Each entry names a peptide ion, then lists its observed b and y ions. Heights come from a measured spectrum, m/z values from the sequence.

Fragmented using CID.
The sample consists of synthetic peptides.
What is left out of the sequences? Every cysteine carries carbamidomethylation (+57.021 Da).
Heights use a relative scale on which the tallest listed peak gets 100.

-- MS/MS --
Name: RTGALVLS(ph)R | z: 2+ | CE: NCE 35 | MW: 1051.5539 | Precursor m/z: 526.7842
Ion m/z,I(rel),label
896.460,5,y8
878.450,4,b8
795.412,18,y7
738.391,2,y6
711.451,14,b7
667.354,5,y5
598.367,16,b6
554.270,7,y4
499.299,100,b5
455.201,11,y3
448.734,16,y8^2
398.210,3,y7^2
386.215,3,b4
369.699,5,y6^2
356.229,3,b7^2
342.117,9,y2
334.181,1,y5^2
315.178,4,b3
299.687,2,b6^2
258.156,24,b2
175.119,17,y1

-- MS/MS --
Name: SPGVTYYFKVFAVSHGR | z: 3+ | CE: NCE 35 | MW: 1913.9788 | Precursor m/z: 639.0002
Ion m/z,I(rel),label
1142.588,1,b10
1043.520,2,b9
1000.569,2,y9
915.425,5,b8
914.481,2,y16^2
872.474,8,y8
870.941,12,b16^2
865.954,51,y15^2
837.444,12,y14^2
787.909,100,y13^2
773.405,16,y7
768.356,2,b7
737.385,23,y12^2
730.385,3,b13^2
680.850,2,b12^2
655.854,9,y11^2
626.337,11,y6
605.293,4,b6
574.322,3,y10^2
571.798,6,b10^2
555.300,11,y5
500.788,5,y9^2
456.231,13,y4
442.230,2,b5
436.741,3,y8^2
387.206,3,y7^2
369.199,3,y3
341.182,5,b4
313.672,8,y6^2
278.154,1,y5^2
242.114,4,b3

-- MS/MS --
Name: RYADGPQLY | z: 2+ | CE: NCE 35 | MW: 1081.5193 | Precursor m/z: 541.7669
Ion m/z,I(rel),label
901.453,21,b8
788.369,26,b7
692.325,3,y6
577.298,2,y5
563.257,2,b5
520.277,2,y4
506.236,3,b4
451.230,100,b8^2
394.688,10,b7^2
391.209,4,b3
295.165,12,y2
182.081,7,y1

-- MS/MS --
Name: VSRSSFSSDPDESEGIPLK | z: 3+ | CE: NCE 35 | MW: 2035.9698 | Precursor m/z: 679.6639
Ion m/z,I(rel),label
1199.579,1,y11
1084.552,22,y10
987.499,5,y9
969.458,1,y18^2
953.432,44,b9
945.939,12,b18^2
889.397,1,b17^2
872.472,7,y8
840.871,100,b16^2
838.405,6,b8
784.329,13,b15^2
755.818,10,b14^2
751.373,4,b7
743.430,14,y7
691.297,3,b13^2
664.341,6,b6
656.398,8,y6
647.781,9,b12^2
643.809,3,y12^2
600.293,9,y11^2
583.260,6,b11^2
542.780,64,y10^2
527.355,12,y5
525.746,2,b10^2
517.273,2,b5
477.220,32,b9^2
470.334,5,y4
436.740,1,y8^2
376.190,1,b7^2
357.250,58,y3
343.209,1,b3
260.197,2,y2

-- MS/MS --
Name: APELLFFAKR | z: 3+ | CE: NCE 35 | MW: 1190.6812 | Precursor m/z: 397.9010
Ion m/z,I(rel),label
560.829,11,y9^2
512.303,20,y8^2
447.782,5,y7^2
391.240,3,y6^2
374.251,100,y3
334.698,3,y5^2
298.140,1,b3
261.163,1,y4^2
169.097,2,b2